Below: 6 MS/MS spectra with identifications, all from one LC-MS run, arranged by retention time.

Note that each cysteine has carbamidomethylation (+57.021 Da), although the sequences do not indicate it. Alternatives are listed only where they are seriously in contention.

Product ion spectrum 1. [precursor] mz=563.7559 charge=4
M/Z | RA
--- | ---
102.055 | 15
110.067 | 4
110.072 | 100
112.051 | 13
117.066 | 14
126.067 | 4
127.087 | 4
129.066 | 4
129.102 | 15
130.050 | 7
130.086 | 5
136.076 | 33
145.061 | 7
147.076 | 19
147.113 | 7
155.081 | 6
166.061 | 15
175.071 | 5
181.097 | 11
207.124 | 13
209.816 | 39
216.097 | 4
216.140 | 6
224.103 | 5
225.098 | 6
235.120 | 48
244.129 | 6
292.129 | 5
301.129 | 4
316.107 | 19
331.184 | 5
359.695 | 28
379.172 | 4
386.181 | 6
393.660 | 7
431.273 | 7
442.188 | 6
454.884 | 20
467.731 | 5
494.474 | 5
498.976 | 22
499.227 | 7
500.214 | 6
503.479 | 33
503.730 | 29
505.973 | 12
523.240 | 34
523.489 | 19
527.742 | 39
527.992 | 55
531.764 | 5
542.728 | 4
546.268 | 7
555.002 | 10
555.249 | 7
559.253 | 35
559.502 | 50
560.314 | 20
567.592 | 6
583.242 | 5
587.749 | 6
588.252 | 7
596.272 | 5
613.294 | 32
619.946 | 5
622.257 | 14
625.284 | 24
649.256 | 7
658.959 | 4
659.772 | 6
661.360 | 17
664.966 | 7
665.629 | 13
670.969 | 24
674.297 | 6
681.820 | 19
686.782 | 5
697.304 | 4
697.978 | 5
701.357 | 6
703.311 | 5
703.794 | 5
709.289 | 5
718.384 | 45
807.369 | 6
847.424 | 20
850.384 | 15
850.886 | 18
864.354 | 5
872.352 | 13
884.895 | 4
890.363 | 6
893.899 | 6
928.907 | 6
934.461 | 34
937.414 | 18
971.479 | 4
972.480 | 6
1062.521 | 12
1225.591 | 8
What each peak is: 147.113 [y(1) +K] | 431.273 [y(3) +RQ] | 216.140 [y(3)(2+)] | 560.314 [y(4) +E] | 661.360 [y(5) +T] | 331.184 [y(5)(2+)] | 718.384 [y(6) +G] | 359.695 [y(6)(2+)] | 847.424 [y(7) +E] | 934.461 [y(8) +S] | 467.731 [y(8)(2+)] | 1062.521 [y(9) +Q] | 531.764 [y(9)(2+)] | 1225.591 [y(10) +Y] | 613.294 [y(10)(2+)] | 681.820 [y(11)(2+) +H] | 454.884 [y(11)(3+)] | 850.384 [y(14)(2+) +SSY] | 893.899 [y(15)(2+) +S] | 596.272 [y(15)(3+)] | 937.414 [y(16)(2+) +S] | 625.284 [y(16)(3+)] | 670.969 [y(17)(3+) +H] | 503.479 [y(17)(4+)] | 703.311 [y(18)(3+) +P] | 527.742 [y(18)(4+)] | 145.061 [b(2) +GS] | 379.172 [b(4) +PH] | 890.363 [b(9)] | 659.772 [b(12)(2+) +HYQ] | 129.102 [y(1)-H2O] | 130.086 [y(1)-NH3] | 701.357 [y(6)-NH3] | 523.240 [y(9)-NH3(2+)] | 884.895 [y(15)-H2O(2+)] | 928.907 [y(16)-NH3(2+)] | 224.103 [b(3)-H2O] | 622.257 [b(7)-H2O] | 709.289 [b(8)-H2O] | 872.352 [b(9)-H2O] | 117.066 [a(2)] | 559.253 [precursor-H2O(4+)] | 559.502 [precursor-NH3(4+)] | 147.076 [internal SS-CO] | 175.071 [internal SS] | 207.124 [internal PH-CO] | 216.097 [internal QS] | 225.098 [internal HS] | 235.120 [internal PH] | 292.129 [internal YQ] | 301.129 [internal YH] | 102.055 [E immonium] | 110.072 [H immonium] | 136.076 [Y immonium] | 503.730 [y(17)(4+) M+1] | 527.992 [y(18)(4+) M+1] | 850.886 [y(14)(2+) M+1]
Peptide call: GSPHSSSSYHYQSEGTERQK
Est. probability: 0.99
Also possible: none in contention

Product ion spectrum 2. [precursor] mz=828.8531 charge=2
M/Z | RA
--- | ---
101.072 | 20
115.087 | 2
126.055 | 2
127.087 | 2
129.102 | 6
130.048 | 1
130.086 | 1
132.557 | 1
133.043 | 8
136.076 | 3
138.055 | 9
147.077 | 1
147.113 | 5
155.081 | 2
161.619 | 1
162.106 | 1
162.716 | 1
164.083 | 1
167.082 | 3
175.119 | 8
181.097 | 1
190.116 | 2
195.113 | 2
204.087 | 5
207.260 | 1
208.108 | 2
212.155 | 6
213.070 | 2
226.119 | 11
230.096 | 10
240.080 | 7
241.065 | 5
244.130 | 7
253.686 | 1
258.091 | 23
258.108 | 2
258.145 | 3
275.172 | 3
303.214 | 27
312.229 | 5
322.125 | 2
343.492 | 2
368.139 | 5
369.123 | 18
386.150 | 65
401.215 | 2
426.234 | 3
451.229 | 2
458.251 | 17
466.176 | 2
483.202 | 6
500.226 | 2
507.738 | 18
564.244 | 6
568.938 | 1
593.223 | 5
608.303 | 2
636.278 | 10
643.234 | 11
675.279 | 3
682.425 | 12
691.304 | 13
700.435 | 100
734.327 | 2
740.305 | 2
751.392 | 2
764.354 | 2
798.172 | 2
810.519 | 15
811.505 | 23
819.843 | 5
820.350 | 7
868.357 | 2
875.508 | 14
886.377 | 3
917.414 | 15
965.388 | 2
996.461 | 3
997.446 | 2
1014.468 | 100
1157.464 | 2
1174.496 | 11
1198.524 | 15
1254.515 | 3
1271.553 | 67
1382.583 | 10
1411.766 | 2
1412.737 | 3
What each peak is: 147.113 [y(1) +K] | 275.172 [y(2) +Q] | 564.244 [y(4) +CQ[Deamidated]] | 917.414 [y(7) +PQQ] | 1014.468 [y(8) +P] | 507.738 [y(8)(2+)] | 1174.496 [y(9) +C] | 1271.553 [y(10) +P] | 636.278 [y(10)(2+)] | 258.091 [b(2) +CP] | 386.150 [b(3) +Q] | 483.202 [b(4) +P] | 643.234 [b(5) +C] | 965.388 [b(8) +PPQ] | 129.102 [y(1)-H2O] | 130.086 [y(1)-NH3] | 258.145 [y(2)-NH3] | 675.279 [y(5)-NH3] | 997.446 [y(8)-NH3] | 1157.464 [y(9)-NH3] | 1254.515 [y(10)-NH3] | 1382.583 [y(11)-NH3] | 240.080 [b(2)-H2O] | 368.139 [b(3)-H2O] | 369.123 [b(3)-NH3] | 466.176 [b(4)-NH3] | 133.043 [a(1)] | 230.096 [a(2)] | 819.843 [precursor-H2O(2+)] | 195.113 [internal PP] | 226.119 [internal PQ] | 258.108 [internal Q[Deamidated]Q] | 451.229 [internal PPQQ] | 740.305 [internal PPQQCQ[Deamidated]] | 101.072 [Q immonium] | 820.350 [precursor-H2O(2+) M+1]
Peptide call: CPQPCPPQQCQ[Deamidated]QK
Est. probability: 0.90
Also possible: CPQPCPPQQCQQ[Deamidated]K (0.10)
Too few site-determining ions to place the modification firmly.

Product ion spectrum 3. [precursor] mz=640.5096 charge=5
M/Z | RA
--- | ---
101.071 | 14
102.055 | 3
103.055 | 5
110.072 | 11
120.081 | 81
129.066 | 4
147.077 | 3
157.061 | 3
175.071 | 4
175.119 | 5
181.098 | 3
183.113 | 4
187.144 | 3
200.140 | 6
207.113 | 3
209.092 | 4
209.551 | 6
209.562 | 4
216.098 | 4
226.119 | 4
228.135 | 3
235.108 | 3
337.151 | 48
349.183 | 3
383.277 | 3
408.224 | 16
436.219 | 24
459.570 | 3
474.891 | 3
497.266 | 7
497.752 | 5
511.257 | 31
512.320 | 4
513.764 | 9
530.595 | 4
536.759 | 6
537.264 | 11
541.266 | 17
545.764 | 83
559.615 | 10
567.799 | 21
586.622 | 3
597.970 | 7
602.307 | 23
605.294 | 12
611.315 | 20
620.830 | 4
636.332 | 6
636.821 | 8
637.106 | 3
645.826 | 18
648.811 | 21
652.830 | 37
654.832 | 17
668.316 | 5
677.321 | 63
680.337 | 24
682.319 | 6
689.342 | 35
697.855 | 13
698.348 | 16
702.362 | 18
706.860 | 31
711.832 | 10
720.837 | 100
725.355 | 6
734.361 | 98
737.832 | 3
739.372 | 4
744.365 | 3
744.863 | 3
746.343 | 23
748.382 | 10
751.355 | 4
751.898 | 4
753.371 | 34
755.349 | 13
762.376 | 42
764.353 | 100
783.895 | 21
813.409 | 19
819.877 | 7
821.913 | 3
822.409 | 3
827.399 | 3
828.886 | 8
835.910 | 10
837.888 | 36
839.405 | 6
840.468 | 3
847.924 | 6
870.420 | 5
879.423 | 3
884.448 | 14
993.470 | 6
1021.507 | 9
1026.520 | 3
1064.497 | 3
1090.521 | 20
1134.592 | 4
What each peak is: 175.119 [y(1) +R] | 349.183 [y(3) +SS] | 436.219 [y(4) +S] | 537.264 [y(5) +T] | 636.332 [y(6) +V] | 751.355 [y(7) +D] | 497.752 [y(9)(2+) +SR] | 541.266 [y(10)(2+) +S] | 605.294 [y(11)(2+) +Q] | 648.811 [y(12)(2+) +S] | 677.321 [y(13)(2+) +G] | 720.837 [y(14)(2+) +S] | 764.353 [y(15)(2+) +S] | 837.888 [y(16)(2+) +F] | 383.277 [b(3) +RLL] | 512.320 [b(4) +E] | 813.409 [b(7) +GED] | 884.448 [b(8) +A] | 1021.507 [b(9) +H] | 511.257 [b(9)(2+)] | 1134.592 [b(10) +L] | 567.799 [b(10)(2+)] | 611.315 [b(11)(2+) +S] | 654.832 [b(12)(2+) +S] | 698.348 [b(13)(2+) +S] | 762.376 [b(14)(2+) +Q] | 835.910 [b(15)(2+) +F] | 879.423 [b(16)(2+) +S] | 586.622 [b(16)(3+)] | 1064.497 [y(10)-NH3] | 668.316 [y(13)-H2O(2+)] | 711.832 [y(14)-H2O(2+)] | 755.349 [y(15)-H2O(2+)] | 828.886 [y(16)-H2O(2+)] | 602.307 [b(11)-H2O(2+)] | 645.826 [b(12)-H2O(2+)] | 689.342 [b(13)-H2O(2+)] | 753.371 [b(14)-H2O(2+)] | 827.399 [b(15)-NH3(2+)] | 870.420 [b(16)-H2O(2+)] | 147.077 [internal SS-CO] | 157.061 [internal SS-H2O] | 175.071 [internal SS] | 207.113 [internal FS-CO] | 216.098 [internal SQ] | 235.108 [internal FS] | 101.071 [Q immonium] | 102.055 [E immonium] | 110.072 [H immonium] | 120.081 [F immonium]
Peptide call: RLLEGEDAHLSSSQFSSGSQSSRDVTSSSR selected as M+1
Est. probability: 0.90
Also possible: none in contention

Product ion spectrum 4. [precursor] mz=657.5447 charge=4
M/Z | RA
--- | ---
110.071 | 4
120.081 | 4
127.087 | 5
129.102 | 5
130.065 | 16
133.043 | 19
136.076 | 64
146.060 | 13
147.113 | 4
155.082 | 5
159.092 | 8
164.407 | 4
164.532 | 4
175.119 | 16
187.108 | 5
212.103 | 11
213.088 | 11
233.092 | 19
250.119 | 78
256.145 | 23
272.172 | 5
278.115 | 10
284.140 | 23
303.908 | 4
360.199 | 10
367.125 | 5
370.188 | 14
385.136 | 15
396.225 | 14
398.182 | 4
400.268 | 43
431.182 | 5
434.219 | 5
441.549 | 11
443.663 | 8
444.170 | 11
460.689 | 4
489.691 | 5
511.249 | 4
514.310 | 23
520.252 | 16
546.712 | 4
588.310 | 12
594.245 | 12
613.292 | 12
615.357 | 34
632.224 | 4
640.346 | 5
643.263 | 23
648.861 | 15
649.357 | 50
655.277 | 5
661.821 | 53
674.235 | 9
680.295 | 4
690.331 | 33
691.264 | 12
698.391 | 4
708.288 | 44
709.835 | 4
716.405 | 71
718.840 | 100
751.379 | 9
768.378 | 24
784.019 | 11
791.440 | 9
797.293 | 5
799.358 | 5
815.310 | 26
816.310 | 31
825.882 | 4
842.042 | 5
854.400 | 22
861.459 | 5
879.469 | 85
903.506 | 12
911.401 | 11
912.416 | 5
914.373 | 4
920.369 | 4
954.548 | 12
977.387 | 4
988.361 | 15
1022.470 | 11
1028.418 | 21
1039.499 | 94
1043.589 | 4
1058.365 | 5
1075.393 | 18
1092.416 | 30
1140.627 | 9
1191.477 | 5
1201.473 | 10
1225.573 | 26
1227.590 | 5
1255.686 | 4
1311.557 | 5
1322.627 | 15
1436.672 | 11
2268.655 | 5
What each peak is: 147.113 [y(1) +K] | 400.268 [y(3) +PR] | 514.310 [y(4) +N] | 615.357 [y(5) +T] | 716.405 [y(6) +T] | 879.469 [y(7) +Y] | 1039.499 [y(8) +C] | 520.252 [y(8)(2+)] | 1225.573 [y(9) +W] | 613.292 [y(9)(2+)] | 1322.627 [y(10) +P] | 661.821 [y(10)(2+)] | 441.549 [y(10)(3+)] | 690.331 [y(11)(2+) +G] | 1436.672 [y(12) +G] | 718.840 [y(12)(2+)] | 768.378 [y(13)(2+) +V] | 825.882 [y(14)(2+) +D] | 854.400 [y(15)(2+) +G] | 784.019 [y(20)(3+)] | 278.115 [b(2) +NY] | 594.245 [b(4) +CR] | 708.288 [b(5) +N] | 920.369 [b(7) +PD] | 460.689 [b(7)(2+)] | 977.387 [b(8) +G] | 1092.416 [b(9) +D] | 546.712 [b(9)(2+)] | 1191.477 [b(10) +V] | 129.102 [y(1)-H2O] | 698.391 [y(6)-H2O] | 861.459 [y(7)-H2O] | 1022.470 [y(8)-NH3] | 511.249 [y(8)-H2O(2+)] | 709.835 [y(12)-H2O(2+)] | 691.264 [b(5)-NH3] | 1075.393 [b(9)-NH3] | 250.119 [a(2)] | 680.295 [a(5)] | 127.087 [internal GP-CO] | 155.082 [internal GP] | 212.103 [internal NP] | 213.088 [internal PD] | 256.145 [internal PW-CO] | 284.140 [internal PW] | 385.136 [internal PDGD] | 398.182 [internal GGPW] | 431.182 [internal CRN] | 444.170 [internal PWC] | 133.043 [C(cam) immonium] | 136.076 [Y immonium] | 159.092 [W immonium]
Peptide call: NYCRNPDGDVGGPWCYTTNPRK
Est. probability: 0.99
Also possible: none in contention

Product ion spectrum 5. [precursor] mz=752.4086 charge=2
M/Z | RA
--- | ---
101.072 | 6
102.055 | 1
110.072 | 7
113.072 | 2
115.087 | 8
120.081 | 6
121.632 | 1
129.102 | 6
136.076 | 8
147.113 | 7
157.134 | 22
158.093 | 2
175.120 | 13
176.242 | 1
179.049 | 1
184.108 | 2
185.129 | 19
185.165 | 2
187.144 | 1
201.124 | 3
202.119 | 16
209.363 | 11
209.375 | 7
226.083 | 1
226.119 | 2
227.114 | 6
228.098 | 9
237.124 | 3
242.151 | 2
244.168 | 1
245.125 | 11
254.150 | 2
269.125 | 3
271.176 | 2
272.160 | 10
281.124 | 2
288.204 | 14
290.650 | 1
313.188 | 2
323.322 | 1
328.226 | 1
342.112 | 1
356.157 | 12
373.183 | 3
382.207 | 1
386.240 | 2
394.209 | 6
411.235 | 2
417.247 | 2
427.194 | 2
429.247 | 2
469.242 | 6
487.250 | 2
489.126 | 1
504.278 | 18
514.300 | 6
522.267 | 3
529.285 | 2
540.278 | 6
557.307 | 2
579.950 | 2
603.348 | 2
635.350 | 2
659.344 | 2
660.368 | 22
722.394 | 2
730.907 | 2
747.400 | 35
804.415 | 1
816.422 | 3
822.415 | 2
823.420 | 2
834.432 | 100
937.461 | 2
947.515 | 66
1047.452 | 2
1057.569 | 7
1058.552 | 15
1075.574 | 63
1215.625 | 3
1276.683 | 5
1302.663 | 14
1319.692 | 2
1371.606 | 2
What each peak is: 175.120 [y(1) +R] | 288.204 [y(2) +I] | 417.247 [y(3) +E] | 504.278 [y(4) +S] | 603.348 [y(5) +V] | 660.368 [y(6) +G] | 747.400 [y(7) +S] | 834.432 [y(8) +S] | 947.515 [y(9) +L] | 1075.574 [y(10) +Q] | 1319.692 [y(12) +SR[Deamidated]] | 185.129 [b(2) +AL] | 272.160 [b(3) +S] | 429.247 [b(4) +R[Deamidated]] | 557.307 [b(5) +Q] | 158.093 [y(1)-NH3] | 271.176 [y(2)-NH3] | 487.250 [y(4)-NH3] | 816.422 [y(8)-H2O] | 1057.569 [y(10)-H2O] | 1058.552 [y(10)-NH3] | 529.285 [y(10)-H2O(2+)] | 1215.625 [y(11)-NH3] | 1302.663 [y(12)-NH3] | 254.150 [b(3)-H2O] | 411.235 [b(4)-H2O] | 540.278 [b(5)-NH3] | 157.134 [a(2)] | 244.168 [a(3)] | 201.124 [internal LS] | 227.114 [internal SR[Deamidated]-H2O] | 242.151 [internal QL] | 245.125 [internal SR[Deamidated]] | 373.183 [internal SR[Deamidated]Q] | 101.072 [Q immonium] | 102.055 [E immonium]
Peptide call: ALSR[Deamidated]QLSSGVSEIR
Est. probability: 0.99
Also possible: none in contention

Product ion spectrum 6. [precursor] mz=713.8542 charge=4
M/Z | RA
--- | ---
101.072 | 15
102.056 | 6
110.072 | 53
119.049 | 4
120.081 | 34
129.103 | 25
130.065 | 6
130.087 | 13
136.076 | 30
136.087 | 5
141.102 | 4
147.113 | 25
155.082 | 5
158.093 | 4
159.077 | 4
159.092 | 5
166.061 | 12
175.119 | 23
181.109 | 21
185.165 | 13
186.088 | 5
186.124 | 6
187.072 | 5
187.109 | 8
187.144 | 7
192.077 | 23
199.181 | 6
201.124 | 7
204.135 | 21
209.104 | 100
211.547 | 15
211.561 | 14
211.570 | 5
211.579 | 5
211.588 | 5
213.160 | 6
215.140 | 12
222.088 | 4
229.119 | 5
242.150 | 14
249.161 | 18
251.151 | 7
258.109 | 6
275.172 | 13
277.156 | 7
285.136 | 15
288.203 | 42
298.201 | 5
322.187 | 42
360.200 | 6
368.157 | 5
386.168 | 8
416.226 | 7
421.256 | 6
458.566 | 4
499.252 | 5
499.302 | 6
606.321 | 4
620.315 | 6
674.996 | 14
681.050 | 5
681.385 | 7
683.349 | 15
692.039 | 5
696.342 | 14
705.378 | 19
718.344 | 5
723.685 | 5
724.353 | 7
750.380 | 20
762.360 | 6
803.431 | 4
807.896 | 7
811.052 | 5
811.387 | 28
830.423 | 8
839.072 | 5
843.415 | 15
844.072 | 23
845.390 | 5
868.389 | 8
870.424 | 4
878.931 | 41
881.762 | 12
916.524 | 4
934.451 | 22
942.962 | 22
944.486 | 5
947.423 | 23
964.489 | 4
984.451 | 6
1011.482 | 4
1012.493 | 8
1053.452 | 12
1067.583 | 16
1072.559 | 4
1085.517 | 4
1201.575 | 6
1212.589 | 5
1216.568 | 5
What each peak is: 147.113 [y(1) +K] | 204.135 [y(2) +G] | 275.172 [y(3) +A] | 944.486 [y(8)] | 1072.559 [y(9) +Q] | 750.380 [y(13)(2+)] | 807.896 [y(14)(2+) +D] | 843.415 [y(15)(2+) +A] | 878.931 [y(16)(2+) +A] | 942.962 [y(17)(2+) +Q] | 1011.482 [y(18)(2+) +H] | 723.685 [y(19)(3+) +F] | 811.052 [y(21)(3+) +FD] | 844.072 [y(22)(3+) +V] | 881.762 [y(23)(3+) +I] | 209.104 [b(2) +AH] | 322.187 [b(3) +I] | 421.256 [b(4) +V] | 683.349 [b(6) +FD] | 830.423 [b(7) +F] | 129.103 [y(1)-H2O] | 130.087 [y(1)-NH3] | 186.124 [y(2)-H2O] | 187.109 [y(2)-NH3] | 870.424 [y(16)-NH3(2+)] | 934.451 [y(17)-NH3(2+)] | 1216.568 [b(21)-NH3(2+)] | 181.109 [a(2)] | 159.077 [internal AD-CO] | 185.165 [internal IV-CO] | 187.072 [internal AD] | 213.160 [internal IV] | 242.150 [internal IQ] | 251.151 [internal HI] | 258.109 [internal QE] | 285.136 [internal FH] | 368.157 [internal QEQ-H2O] | 386.168 [internal QEQ] | 499.252 [internal IQEQ] | 101.072 [Q immonium] | 102.056 [E immonium] | 110.072 [H immonium] | 120.081 [F immonium] | 811.387 [y(21)(3+) M+1]
Peptide call: AHIVFDFHQAADGIQEQQRQEQAGK selected as M+1
Est. probability: 0.90
Also possible: none in contention

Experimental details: Sample source (organism): Homo sapiens. The sample: material: stimulated saliva; extract: LysC and trypsin digest; method: nano-LC C18 reversed phase, Q Exactive HF, top12 DDA HCD. Digested with trypsin. Fragmentation was carried out by HCD.